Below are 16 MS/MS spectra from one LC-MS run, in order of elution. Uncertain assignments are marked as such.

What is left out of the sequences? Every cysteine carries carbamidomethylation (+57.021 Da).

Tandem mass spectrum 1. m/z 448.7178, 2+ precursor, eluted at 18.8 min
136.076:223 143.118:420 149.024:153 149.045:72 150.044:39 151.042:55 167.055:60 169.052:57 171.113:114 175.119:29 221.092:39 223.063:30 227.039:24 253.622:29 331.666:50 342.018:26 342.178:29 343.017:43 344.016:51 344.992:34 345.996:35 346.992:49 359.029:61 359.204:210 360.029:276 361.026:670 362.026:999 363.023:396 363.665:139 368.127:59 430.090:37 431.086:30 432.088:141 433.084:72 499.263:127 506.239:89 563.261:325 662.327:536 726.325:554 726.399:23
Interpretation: AVYGM[+15.9949]PSR
Posterior probability: 0.85
From protein: Uncharacterized protein (cbdbA1213, A0A916KMY9); Location: 67-74; Residues the ladder does not order: A1-V2, P6-S7
Peak labels: 136.076 is imm. Y, 143.118 is a(2), 171.113 is b(2), 175.119 is y(1), 253.622 is y(4) 2+, 331.666 is y(6)-CH4SO 2+, 342.178 is y(3)-NH3, 359.204 is y(3), 363.665 is y(6) 2+, 368.127 is int YGM[+15.9949], 499.263 is y(5)-CH4SO, 506.239 is y(4), 563.261 is y(5), 662.327 is y(6)-CH4SO, 726.325 is y(6)

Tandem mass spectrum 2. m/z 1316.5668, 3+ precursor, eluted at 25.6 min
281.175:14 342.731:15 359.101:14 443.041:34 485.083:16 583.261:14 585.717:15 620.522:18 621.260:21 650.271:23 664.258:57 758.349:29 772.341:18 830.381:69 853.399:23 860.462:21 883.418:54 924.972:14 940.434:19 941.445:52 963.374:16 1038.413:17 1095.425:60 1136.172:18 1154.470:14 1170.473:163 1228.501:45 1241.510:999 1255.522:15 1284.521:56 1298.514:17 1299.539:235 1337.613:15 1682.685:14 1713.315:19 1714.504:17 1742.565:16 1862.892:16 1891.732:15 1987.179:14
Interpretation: not identified

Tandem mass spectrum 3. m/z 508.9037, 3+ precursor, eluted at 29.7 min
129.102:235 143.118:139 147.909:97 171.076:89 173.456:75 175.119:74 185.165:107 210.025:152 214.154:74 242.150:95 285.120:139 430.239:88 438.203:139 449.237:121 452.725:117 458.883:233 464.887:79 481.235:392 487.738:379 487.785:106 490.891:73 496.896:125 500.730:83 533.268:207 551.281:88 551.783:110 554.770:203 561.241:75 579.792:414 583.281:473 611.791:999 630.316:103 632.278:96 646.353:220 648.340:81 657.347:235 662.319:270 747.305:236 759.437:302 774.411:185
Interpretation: GGSTGGFGGGM[+15.9949]SRGPAR
Posterior probability: 0.90
From protein: Zinc-binding protein (cbdbB26, A0A916KMY3); Location: 51-67; Residues the ladder does not order: G1-S3, G9-A16
Peak labels: 175.119 is y(1), 285.120 is b(4)-H2O, 449.237 is y(10)-CH4SO 2+, 452.725 is y(9) 2+, 481.235 is y(10) 2+, 551.281 is y(12)-CH4SO 2+, 551.783 is y(12)-CH4SO 2+ iso1, 554.770 is y(11) 2+, 579.792 is y(13)-CH4SO 2+, 583.281 is y(12) 2+, 611.791 is y(13) 2+, 630.316 is y(14)-CH4SO 2+, 662.319 is y(14) 2+

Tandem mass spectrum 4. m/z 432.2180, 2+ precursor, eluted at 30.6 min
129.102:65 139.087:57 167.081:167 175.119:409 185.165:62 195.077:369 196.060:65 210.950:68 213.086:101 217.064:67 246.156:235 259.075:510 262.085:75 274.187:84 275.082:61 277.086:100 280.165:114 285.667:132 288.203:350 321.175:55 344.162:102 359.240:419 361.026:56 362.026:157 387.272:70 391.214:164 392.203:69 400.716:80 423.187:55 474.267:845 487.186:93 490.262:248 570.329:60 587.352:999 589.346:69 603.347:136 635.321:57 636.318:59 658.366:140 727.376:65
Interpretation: EM[+15.9949]IDLAR
Posterior probability: 0.95
From protein: SAV-6107-like HEPN domain-containing protein (cbdbB39, A0A916KNE4); Location: 121-127; Residues the ladder does not order: E1-M2
Peak labels: 175.119 is y(1), 213.086 is b(2)-CH4SO, 246.156 is y(2), 259.075 is b(2)-H2O, 277.086 is b(2), 285.667 is y(5)-NH3 2+, 359.240 is y(3), 474.267 is y(4), 487.186 is b(4)-H2O, 570.329 is y(5)-NH3, 587.352 is y(5)

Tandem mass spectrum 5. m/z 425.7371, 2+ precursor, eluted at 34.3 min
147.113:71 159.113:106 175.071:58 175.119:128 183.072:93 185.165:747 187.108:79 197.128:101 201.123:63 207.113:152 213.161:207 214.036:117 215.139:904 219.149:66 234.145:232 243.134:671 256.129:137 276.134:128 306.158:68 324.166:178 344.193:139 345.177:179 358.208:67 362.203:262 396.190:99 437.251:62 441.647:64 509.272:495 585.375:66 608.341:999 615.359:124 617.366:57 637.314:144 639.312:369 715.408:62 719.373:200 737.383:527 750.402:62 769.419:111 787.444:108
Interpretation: LEVFQSK
Posterior probability: 0.98
From protein: Translin family protein (cbdbA759, A0A916KME7); Location: 198-204; Residues the ladder does not order: none
Peak labels: 147.113 is y(1), 215.139 is a(2), 234.145 is y(2), 243.134 is b(2), 276.134 is int FQ, 344.193 is y(3)-H2O, 345.177 is y(3)-NH3, 362.203 is y(3), 509.272 is y(4), 608.341 is y(5), 719.373 is y(6)-H2O, 737.383 is y(6)

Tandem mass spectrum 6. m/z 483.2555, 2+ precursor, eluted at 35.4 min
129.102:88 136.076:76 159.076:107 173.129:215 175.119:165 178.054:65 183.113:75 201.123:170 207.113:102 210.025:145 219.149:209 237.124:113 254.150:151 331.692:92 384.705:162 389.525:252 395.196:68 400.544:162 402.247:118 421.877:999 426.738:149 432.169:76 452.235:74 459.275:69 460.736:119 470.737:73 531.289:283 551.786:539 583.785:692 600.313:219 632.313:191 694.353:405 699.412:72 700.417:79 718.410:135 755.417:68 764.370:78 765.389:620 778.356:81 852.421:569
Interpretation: LSAYENLR
Posterior probability: 0.99
From protein: ABC transporter, ATP-binding protein (cbdbA1289, A0A916KMZ5); Location: 88-95; Residues the ladder does not order: N6-L7
Peak labels: 136.076 is imm. Y, 173.129 is a(2), 175.119 is y(1), 183.113 is b(2)-H2O, 201.123 is b(2), 254.150 is b(3)-H2O, 402.247 is y(3), 531.289 is y(4), 694.353 is y(5), 765.389 is y(6), 852.421 is y(7)

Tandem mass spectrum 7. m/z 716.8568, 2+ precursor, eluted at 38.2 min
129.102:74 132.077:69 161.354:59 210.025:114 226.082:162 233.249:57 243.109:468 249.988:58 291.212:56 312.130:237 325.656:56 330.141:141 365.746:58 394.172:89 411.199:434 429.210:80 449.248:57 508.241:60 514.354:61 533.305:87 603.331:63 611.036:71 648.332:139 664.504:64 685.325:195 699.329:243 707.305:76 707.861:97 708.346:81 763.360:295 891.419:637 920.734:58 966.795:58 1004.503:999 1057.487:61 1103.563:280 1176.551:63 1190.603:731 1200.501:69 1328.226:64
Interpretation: not identified

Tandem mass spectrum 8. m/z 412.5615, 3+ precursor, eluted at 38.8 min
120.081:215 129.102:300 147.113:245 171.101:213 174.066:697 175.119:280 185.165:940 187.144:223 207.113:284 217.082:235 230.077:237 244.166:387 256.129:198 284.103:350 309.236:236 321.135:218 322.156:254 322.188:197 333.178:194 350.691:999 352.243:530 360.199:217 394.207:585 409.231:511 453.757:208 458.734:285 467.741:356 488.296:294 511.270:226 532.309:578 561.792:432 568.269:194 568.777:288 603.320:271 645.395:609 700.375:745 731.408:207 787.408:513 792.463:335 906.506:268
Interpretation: ITDNFIAKADK
Posterior probability: 0.90
From protein: Ribosome-recycling factor (frr, Q3ZZC4); Location: 163-173; Residues the ladder does not order: A7-K8, A9-D10
Peak labels: 120.081 is imm. F, 129.102 is y(1)-H2O, 147.113 is y(1), 187.144 is a(2), 333.178 is y(3), 453.757 is y(8) 2+, 511.270 is y(9) 2+, 532.309 is y(5), 561.792 is y(10) 2+, 645.395 is y(6), 792.463 is y(7), 906.506 is y(8)

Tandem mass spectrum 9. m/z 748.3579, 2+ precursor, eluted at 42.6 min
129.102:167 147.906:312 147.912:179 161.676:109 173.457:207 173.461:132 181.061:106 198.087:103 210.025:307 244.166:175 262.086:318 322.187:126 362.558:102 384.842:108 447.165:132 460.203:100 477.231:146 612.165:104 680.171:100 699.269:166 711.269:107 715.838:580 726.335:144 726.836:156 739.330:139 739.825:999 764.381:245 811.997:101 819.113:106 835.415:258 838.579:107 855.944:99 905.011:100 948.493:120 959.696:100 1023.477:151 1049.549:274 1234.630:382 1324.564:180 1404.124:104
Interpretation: NM[+15.9949]GQTLASSLKENS
Posterior probability: 0.90
From protein: NADPH-dependent FMN reductase (cbdbA1172, A0A916KMV9); Location: 173-186; Residues the ladder does not order: N1-M2, G3-Q4, S8-L10, K11-S14
Peak labels: 198.087 is b(2)-CH4SO, 262.086 is b(2), 447.165 is b(4), 460.203 is y(4)-NH3, 477.231 is y(4), 764.381 is y(7), 835.415 is y(8), 948.493 is y(9), 1049.549 is y(10), 1234.630 is y(12)

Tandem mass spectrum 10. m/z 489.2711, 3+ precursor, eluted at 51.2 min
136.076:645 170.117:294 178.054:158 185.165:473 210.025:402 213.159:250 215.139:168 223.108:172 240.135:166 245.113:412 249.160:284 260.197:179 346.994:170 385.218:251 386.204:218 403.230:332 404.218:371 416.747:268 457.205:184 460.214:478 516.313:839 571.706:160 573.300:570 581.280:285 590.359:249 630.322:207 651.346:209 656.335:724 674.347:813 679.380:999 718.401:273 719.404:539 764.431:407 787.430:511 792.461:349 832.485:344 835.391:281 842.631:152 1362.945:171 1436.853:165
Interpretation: TRSDLTLYIQQK
Posterior probability: 0.98
From protein: Translin family protein (cbdbA759, A0A916KME7); Location: 181-192; Residues the ladder does not order: T1-D4, Q10-K12
Peak labels: 136.076 is imm. Y, 215.139 is int LT, 385.218 is b(7)-H2O 2+, 386.204 is y(3)-NH3, 403.230 is y(3), 460.214 is b(4), 516.313 is y(4), 573.300 is b(5), 651.346 is b(11)-H2O 2+, 656.335 is b(6)-H2O, 674.347 is b(6), 679.380 is y(5), 787.430 is b(7), 792.461 is y(6)

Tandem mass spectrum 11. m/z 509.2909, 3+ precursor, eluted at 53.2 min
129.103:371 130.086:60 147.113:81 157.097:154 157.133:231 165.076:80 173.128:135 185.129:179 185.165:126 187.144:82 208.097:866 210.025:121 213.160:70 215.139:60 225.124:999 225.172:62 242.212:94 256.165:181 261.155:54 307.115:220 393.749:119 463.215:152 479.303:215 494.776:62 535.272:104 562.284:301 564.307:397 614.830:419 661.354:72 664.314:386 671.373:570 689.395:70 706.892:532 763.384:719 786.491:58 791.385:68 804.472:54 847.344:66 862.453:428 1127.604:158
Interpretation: IAITPENREELLK
Posterior probability: 0.98
From protein: YlxR domain-containing protein (cbdbA948, A0A916KMK1); Location: 76-88; Residues the ladder does not order: P5-E10
Peak labels: 129.103 is y(1)-H2O, 130.086 is y(1)-NH3, 147.113 is y(1), 157.133 is a(2), 185.129 is b(2), 187.144 is y(3) 2+, 564.307 is y(9) 2+, 614.830 is y(10) 2+, 671.373 is y(11) 2+, 706.892 is y(12) 2+, 1127.604 is y(9)

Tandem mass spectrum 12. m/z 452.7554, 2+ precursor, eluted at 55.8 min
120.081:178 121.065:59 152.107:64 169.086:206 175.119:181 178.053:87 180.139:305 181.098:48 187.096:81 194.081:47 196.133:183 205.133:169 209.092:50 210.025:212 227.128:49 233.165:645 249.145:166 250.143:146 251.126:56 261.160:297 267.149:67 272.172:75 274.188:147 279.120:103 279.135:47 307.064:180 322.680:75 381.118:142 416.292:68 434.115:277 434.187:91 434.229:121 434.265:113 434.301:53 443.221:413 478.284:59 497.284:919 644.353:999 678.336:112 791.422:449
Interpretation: IFFPQPR
Posterior probability: 0.85
From protein: LmbE-like family protein (cbdbA213, A0A916KLM5); Location: 203-209; Residues the ladder does not order: P4-Q5
Peak labels: 120.081 is imm. F, 175.119 is y(1), 233.165 is a(2), 249.145 is y(4) 2+, 261.160 is b(2), 272.172 is y(2), 322.680 is y(5) 2+, 497.284 is y(4), 644.353 is y(5), 791.422 is y(6)

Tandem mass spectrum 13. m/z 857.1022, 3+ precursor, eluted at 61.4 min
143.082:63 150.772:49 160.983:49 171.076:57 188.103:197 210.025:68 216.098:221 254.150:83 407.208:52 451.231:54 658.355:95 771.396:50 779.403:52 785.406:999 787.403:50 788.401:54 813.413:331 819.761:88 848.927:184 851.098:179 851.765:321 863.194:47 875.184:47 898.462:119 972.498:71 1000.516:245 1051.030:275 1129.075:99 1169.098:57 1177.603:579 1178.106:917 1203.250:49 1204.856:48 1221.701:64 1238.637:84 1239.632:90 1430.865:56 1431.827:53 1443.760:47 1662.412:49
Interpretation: NTPGVTGFVGSEGKPTNLPPEEVSR
Posterior probability: 0.90
From protein: Transcription termination/antitermination protein NusG (nusG, A0A916NZE0); Location: 84-108; Residues the ladder does not order: N1-T2, G4-V5, G7-F8, G10-K14, P15-L18, P19-R25
Peak labels: 188.103 is a(2), 216.098 is b(2), 254.150 is int PGV, 407.208 is y(7) 2+, 451.231 is b(5)-H2O, 785.406 is y(23) 3+, 813.413 is y(7), 848.927 is y(16) 2+, 851.098 is precursor-H2O 3+, 898.462 is y(17) 2+, 1000.516 is y(19) 2+, 1051.030 is y(20) 2+, 1129.075 is y(22) 2+, 1169.098 is y(23)-NH3 2+, 1177.603 is y(23) 2+, 1178.106 is y(23) 2+ iso1, 1238.637 is y(11), 1239.632 is y(11) iso1

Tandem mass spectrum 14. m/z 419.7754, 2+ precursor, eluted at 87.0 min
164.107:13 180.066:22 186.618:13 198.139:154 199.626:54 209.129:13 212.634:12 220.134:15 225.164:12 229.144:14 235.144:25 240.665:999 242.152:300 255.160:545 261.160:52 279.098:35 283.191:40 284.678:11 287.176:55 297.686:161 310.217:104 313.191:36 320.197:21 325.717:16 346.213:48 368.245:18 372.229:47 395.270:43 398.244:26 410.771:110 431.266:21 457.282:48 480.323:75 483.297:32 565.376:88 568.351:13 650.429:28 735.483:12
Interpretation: no peptide assigned

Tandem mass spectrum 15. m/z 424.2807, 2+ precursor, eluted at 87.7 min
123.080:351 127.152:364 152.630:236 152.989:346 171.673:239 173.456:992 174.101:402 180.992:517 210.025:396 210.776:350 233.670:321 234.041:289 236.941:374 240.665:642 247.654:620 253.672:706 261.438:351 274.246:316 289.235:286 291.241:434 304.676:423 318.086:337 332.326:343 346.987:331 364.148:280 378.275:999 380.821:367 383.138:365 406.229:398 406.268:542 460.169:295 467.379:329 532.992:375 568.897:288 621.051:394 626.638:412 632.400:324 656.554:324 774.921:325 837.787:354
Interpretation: no reliable match

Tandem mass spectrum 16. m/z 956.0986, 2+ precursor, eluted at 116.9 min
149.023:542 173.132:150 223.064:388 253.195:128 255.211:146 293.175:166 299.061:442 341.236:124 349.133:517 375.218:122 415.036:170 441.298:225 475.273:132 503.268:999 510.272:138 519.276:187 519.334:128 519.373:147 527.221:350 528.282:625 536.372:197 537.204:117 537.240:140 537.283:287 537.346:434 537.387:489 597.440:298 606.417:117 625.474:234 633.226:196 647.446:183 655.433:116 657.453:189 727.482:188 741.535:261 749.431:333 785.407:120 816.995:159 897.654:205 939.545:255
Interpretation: no peptide assigned

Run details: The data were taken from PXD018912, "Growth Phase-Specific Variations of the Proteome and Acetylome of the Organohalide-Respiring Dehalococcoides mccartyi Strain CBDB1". Biological source: Dehalococcoides mccartyi CBDB1. Sample details: strain: CBDB1; material: cells; medium: carbonate-buffered synthetic medium with acetate, hydrogen and 1,2,3-trichlorobenzene. enzyme=trypsin.